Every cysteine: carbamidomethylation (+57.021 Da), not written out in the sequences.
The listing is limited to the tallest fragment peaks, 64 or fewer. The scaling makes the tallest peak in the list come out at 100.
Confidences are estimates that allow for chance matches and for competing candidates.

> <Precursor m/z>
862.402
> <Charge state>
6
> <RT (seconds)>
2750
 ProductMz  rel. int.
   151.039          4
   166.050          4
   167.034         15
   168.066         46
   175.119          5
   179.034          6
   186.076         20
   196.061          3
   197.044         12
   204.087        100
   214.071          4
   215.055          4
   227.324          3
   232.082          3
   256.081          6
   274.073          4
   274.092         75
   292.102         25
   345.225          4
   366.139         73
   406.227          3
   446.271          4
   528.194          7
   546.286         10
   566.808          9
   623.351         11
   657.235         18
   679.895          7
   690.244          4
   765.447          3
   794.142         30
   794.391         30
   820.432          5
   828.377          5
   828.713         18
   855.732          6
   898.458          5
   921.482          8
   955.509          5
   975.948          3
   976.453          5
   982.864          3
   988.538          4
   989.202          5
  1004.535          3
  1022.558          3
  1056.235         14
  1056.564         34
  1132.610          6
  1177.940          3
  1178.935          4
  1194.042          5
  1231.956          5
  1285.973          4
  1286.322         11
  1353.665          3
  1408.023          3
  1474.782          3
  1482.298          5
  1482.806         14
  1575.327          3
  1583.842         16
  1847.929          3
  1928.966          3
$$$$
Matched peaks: 175.119 (y1 +R), 345.225 (y3 +GL), 446.271 (y4 +T), 820.432 (y7 +CTL), 921.482 (y8 +T), 1132.610 (b10), 566.808 (b10++), 623.351 (b11++ +L), 679.895 (b12++ +L), 168.066 (ox HexNAc-2H2O), 186.076 (ox HexNAc-H2O), 204.087 (ox HexNAc), 274.092 (ox NeuAc-H2O), 292.102 (ox NeuAc), 366.139 (ox HexHexNAc), 528.194 (ox Hex2HexNAc), 657.235 (ox HexHexNAcNeuAc), 988.538 (Y0+++), 1056.235 (Y1+++), 1177.940 (Y3+++), 1231.956 (Y4+++), 1285.973 (Y5+++), 1482.298 (Y0++), 1583.842 (Y1++), 1056.564 (Y1+++ 13C), 1482.806 (Y0++ 13C)
Ranking:
* LSLHRPALEDLLLGSEAN(+2204.77)LTCTLTGLR picked at isotope +1 (0.90)
Mods: an N-glycan of composition HexNAc4Hex5NeuAc2 on N18 | Elemental formula: C212H355N43O102S | Bond coverage: 8 of 26 | Measured neutral mass: 5168.368 Da (M+1 peak) | Residues whose order the peaks leave open: L1-D10, L13-L19, C21-L23, G25-L26

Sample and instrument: Recorded for this sample: material: plasma. Enzymatic digestion was performed using trypsin. Dissociation method: HCD.